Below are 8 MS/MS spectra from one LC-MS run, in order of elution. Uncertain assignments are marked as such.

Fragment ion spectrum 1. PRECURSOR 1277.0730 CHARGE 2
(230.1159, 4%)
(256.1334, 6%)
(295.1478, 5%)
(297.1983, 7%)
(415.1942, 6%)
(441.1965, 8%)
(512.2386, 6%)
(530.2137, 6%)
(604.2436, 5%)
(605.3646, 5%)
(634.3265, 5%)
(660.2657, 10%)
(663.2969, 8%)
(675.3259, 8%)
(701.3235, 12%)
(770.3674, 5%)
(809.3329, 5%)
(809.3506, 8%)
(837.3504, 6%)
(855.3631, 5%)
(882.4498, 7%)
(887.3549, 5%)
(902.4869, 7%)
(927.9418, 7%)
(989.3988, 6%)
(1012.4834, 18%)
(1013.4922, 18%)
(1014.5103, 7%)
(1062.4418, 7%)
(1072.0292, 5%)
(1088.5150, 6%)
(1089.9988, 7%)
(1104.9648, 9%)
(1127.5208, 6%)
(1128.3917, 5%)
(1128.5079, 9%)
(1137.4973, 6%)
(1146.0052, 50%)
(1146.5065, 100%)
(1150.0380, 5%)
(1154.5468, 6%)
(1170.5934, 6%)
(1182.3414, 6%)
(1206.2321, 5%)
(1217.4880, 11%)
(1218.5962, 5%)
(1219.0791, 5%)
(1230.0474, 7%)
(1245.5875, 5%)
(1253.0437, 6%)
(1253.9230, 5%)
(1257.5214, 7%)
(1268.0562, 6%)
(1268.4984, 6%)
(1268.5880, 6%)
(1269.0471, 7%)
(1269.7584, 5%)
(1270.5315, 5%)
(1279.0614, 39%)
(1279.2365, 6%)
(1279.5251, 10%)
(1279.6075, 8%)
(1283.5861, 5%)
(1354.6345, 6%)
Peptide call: YVPGSASM[Oxidation]GTTMAGVDPFTGNSAYR, probability 75%; YVPGSASMGTTM[Oxidation]AGVDPFTGNSAYR, probability 15%
Positional isomers that this scan does not fully resolve.
Marked peaks, taking the likeliest candidate: 809.35 [b8] | 1012.48 [y9] | 1013.49 [y9 M+1] | 1127.52 [y10] | 1137.50 [y23-NH3++] | 1146.01 [y23++] | 1146.51 [y23++ M+1] | 1268.06 [precursor-H2O++] | 1270.53 [b13] | 1283.59 [y12] | 1354.63 [y13]

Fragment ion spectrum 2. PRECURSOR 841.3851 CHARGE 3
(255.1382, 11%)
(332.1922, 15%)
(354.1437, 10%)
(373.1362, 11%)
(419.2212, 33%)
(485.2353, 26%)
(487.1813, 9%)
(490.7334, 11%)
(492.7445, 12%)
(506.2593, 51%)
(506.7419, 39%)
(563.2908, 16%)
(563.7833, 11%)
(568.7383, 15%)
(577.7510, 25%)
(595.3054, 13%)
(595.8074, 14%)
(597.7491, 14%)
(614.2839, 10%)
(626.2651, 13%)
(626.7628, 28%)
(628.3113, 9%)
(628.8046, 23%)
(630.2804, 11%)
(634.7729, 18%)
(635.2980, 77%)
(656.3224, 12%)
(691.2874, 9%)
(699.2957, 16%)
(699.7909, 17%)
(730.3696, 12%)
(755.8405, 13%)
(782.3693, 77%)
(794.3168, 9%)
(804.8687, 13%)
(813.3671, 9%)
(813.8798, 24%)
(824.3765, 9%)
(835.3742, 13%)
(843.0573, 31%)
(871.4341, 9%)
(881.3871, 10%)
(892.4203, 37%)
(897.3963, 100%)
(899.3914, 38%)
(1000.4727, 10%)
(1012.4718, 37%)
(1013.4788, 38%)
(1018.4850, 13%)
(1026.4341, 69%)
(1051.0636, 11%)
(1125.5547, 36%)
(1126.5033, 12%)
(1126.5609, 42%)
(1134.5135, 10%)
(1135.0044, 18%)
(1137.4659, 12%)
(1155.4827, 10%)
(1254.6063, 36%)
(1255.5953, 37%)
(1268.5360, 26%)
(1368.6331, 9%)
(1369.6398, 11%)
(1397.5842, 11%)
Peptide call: TQAEDM[Oxidation]LVSYENIIQTAM[Oxidation]MSSK, probability 35%; TQAEDM[Oxidation]LVSYENIIQTAMM[Oxidation]SSK, probability 20%; other, probability 45%
Positional isomers that this scan does not fully resolve.
Marked peaks, taking the likeliest candidate: 506.74 [y9++] | 563.29 [y10++] | 835.37 [precursor-H2O+++] | 881.39 [y8-H2O] | 899.39 [y8] | 1012.47 [y9] | 1013.48 [y9 M+1] | 1125.55 [y10] | 1126.56 [y10 M+1] | 1137.47 [b10-NH3] | 1368.63 [y12] | 1369.64 [y12 M+1] | 1397.58 [b12]

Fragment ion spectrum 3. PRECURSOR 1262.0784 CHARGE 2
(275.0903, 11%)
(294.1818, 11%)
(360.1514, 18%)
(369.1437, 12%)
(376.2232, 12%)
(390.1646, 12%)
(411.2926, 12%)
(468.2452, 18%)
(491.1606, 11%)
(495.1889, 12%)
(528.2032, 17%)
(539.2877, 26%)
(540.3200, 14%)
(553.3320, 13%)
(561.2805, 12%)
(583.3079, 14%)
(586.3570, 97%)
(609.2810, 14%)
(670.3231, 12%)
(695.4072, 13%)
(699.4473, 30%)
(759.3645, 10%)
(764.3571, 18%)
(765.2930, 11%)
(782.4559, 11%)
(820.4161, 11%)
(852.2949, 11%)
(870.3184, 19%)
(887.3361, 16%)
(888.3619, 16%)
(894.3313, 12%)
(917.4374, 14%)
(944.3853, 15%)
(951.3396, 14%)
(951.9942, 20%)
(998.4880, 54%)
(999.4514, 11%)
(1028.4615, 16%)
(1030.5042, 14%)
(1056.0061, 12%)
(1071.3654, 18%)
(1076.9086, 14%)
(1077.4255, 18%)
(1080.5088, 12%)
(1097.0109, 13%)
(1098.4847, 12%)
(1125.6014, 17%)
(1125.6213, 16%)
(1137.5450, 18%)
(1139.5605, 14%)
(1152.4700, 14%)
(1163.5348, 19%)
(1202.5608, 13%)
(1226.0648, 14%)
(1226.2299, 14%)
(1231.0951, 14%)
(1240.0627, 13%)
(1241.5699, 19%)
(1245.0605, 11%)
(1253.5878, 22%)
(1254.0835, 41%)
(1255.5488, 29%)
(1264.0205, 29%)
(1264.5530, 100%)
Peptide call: YSYNPFDGPNENPEAELPLTAGK, probability 90%
Marked peaks: 376.22 [y4] | 528.20 [b4] | 586.36 [y6] | 699.45 [y7] | 870.32 [b7-NH3] | 944.39 [b8] | 998.49 [y19++] | 1125.62 [y11] | 1253.59 [precursor-NH3++] | 1254.08 [precursor-NH3++ M+1]

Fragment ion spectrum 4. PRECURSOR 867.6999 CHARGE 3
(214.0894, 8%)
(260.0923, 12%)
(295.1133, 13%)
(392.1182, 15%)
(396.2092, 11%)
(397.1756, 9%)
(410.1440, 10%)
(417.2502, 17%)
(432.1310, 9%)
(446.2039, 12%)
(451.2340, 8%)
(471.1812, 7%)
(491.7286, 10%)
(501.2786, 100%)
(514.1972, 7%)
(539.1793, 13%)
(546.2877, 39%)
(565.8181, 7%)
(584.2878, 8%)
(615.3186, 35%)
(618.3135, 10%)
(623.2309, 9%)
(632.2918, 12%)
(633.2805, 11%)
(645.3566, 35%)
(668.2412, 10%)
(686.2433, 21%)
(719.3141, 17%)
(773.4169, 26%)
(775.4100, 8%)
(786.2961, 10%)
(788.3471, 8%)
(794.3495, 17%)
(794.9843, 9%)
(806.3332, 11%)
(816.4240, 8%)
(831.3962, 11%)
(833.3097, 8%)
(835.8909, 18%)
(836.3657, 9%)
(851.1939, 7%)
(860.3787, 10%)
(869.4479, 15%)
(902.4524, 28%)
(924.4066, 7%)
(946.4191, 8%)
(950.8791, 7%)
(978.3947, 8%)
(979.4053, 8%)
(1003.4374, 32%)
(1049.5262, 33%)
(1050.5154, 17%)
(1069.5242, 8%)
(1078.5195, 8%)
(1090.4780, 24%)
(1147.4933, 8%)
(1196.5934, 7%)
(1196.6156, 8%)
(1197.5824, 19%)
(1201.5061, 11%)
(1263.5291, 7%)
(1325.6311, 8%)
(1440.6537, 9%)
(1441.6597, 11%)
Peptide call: [Acetyl]-ASPGSGFWSFGSEDGSGDSENPGTAR, probability 90%
Marked peaks: 446.20 [internal PGSGF] | 501.28 [y5] | 615.32 [y6] | 831.40 [y8] | 946.42 [y9] | 978.39 [y19++] | 1003.44 [y10] | 1090.48 [y11] | 1147.49 [y12]
Another precursor seems to contribute: FM[Oxidation]DEFFEQVEEIR (2+, m/z 867.89): 539.18 [b4] | 546.29 [y4] | 645.36 [y5] | 686.24 [b5] | 773.42 [y6] | 833.31 [b6] | 902.45 [y7] | 1049.53 [y8] | 1196.59 [y9] | 1325.63 [y10] | 1440.65 [y11]

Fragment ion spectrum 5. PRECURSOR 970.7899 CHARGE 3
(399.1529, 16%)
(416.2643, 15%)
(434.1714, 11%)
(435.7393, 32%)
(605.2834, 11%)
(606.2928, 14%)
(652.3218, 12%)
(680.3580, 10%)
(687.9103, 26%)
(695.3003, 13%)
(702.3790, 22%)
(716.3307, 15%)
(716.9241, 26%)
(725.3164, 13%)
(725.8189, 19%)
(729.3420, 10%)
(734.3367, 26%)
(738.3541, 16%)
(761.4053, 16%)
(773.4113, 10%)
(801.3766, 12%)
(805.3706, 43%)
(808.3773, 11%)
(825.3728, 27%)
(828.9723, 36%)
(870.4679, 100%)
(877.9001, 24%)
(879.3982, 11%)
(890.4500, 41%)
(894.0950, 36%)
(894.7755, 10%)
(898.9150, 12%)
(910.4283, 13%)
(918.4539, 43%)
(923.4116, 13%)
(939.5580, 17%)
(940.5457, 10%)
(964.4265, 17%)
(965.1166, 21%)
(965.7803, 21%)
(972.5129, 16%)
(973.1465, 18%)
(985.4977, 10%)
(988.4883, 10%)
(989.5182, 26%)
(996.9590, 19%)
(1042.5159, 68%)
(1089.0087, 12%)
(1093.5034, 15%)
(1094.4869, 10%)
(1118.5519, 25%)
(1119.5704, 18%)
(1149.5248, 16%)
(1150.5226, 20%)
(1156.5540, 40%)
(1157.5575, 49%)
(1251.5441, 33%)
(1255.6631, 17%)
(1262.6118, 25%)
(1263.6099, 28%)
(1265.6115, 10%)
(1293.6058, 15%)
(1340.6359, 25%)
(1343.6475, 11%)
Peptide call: VPSSYAEALC[Propionamide]GLC[Propionamide]GNFNGDPADDLALR, probability 99%
Marked peaks: 399.15 [internal DPAD] | 435.74 [y8++] | 605.28 [b6] | 652.32 [y12++] | 702.38 [y6] | 716.33 [b7-H2O] | 729.34 [y14-NH3++] | 734.34 [b7] | 773.41 [y7] | 805.37 [b8] | 870.47 [y8] | 918.45 [b9] | 965.12 [precursor-NH3+++] | 985.50 [y9] | 996.96 [y18++] | 1042.52 [y10] | 1089.01 [y20++] | 1149.52 [b11] | 1150.52 [b11 M+1] | 1156.55 [y11] | 1157.56 [y11 M+1] | 1262.61 [b12] | 1263.61 [b12 M+1]

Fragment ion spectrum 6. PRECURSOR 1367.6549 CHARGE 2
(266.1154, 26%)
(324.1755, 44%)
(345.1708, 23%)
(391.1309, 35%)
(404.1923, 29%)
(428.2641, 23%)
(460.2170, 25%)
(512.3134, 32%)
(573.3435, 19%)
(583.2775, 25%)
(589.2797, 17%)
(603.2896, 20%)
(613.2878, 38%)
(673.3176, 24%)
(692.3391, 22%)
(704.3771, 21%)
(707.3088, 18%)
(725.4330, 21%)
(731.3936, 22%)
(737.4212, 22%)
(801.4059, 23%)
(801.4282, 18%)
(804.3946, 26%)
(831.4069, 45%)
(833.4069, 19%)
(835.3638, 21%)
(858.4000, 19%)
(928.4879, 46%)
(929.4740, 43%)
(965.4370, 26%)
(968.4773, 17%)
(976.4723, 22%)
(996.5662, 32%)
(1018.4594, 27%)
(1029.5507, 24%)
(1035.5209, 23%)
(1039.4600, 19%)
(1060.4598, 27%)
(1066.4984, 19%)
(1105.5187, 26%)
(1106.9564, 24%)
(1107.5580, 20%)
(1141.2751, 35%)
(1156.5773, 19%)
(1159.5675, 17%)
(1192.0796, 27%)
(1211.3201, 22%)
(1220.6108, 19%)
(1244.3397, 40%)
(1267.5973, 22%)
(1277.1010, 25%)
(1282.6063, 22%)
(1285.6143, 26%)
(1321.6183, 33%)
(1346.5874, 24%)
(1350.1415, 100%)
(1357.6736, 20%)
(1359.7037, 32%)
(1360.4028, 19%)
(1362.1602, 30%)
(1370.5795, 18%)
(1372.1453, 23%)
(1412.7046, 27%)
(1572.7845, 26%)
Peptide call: C[Propionamide]ESLVDIYSQLQQEVGAAGGELEPK, probability 90%
Marked peaks: 391.13 [b3] | 603.29 [b5] | 831.41 [b7] | 928.49 [y10] | 976.47 [b8-H2O] | 1107.56 [y21-NH3++] | 1156.58 [y12] | 1267.60 [y13-NH3] | 1412.70 [y14]

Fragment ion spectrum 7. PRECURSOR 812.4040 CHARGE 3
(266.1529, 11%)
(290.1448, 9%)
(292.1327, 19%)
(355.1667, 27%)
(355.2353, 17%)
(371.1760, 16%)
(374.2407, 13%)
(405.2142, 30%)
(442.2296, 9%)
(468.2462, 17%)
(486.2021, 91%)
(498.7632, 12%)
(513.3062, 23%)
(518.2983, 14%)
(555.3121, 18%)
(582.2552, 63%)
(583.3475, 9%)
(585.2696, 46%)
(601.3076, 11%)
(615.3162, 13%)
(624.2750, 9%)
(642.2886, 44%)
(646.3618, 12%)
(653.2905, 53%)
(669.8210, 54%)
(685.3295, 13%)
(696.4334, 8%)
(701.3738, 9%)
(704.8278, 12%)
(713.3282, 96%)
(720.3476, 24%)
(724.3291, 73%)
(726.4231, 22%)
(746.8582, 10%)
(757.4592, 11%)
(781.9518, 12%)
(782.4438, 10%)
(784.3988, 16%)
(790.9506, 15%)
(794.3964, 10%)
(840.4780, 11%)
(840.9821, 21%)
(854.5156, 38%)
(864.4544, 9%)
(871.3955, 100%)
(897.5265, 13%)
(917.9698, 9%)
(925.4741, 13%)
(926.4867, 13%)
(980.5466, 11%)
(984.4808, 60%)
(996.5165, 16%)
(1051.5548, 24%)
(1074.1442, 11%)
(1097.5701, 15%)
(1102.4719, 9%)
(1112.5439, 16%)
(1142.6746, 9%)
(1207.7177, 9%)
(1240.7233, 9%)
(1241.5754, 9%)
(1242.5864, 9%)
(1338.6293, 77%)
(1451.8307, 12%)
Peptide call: KNPVC[Propionamide]HFVTPLDGSVDVDEHR, probability 60%; other, probability 40%
Marked peaks: 498.76 [b8++] | 669.82 [y12++] | 720.35 [y13++] | 996.52 [b8] | 1097.57 [b9] | 1241.58 [y11] | 1242.59 [y11 M+1] | 1338.63 [y12]

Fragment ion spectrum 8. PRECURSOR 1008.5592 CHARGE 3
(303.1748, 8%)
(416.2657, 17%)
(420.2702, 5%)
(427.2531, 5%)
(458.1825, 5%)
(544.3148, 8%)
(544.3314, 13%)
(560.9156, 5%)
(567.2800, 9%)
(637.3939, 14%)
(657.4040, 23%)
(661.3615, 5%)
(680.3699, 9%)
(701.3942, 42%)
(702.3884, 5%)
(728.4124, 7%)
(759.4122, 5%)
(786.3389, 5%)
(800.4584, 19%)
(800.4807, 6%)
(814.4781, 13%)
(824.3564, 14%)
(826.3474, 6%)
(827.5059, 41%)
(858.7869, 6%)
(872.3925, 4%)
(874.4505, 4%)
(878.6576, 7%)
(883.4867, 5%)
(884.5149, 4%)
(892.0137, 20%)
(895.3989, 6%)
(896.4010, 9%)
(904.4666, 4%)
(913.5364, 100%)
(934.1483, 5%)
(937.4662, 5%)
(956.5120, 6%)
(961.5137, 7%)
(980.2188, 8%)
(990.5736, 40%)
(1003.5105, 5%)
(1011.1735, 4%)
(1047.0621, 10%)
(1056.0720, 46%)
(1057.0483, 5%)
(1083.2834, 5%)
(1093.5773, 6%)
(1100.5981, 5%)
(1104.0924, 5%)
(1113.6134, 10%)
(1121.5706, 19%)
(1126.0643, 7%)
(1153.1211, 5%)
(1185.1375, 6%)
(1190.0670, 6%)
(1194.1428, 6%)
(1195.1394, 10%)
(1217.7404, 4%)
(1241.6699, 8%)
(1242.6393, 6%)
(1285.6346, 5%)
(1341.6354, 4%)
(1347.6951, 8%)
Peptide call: IVPVDIYIPGC[Propionamide]PPTAEALLYGILQLQR, probability 90%
Marked peaks: 303.17 [y2] | 416.27 [y3] | 427.25 [internal EALL] | 544.31 [y4] | 567.28 [internal PPTAEA] | 637.39 [b6] | 657.40 [y5] | 800.46 [b7] | 827.51 [y7] | 883.49 [y16-NH3++] | 892.01 [y16++] | 913.54 [b8] | 990.57 [y8] | 1047.06 [y19-H2O++] | 1056.07 [y19++] | 1104.09 [y20-NH3++] | 1185.14 [y21-H2O++] | 1194.14 [y21++] | 1241.67 [b11]

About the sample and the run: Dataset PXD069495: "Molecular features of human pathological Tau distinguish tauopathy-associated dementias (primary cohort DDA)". The sample material stems from Homo sapiens. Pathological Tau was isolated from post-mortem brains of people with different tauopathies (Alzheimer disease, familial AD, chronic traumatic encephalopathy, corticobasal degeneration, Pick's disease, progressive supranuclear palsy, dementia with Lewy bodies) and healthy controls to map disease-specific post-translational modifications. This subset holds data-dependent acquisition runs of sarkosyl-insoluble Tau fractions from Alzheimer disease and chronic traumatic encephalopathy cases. The protease used was trypsin. What were the spectra measured on? timsTOF Pro.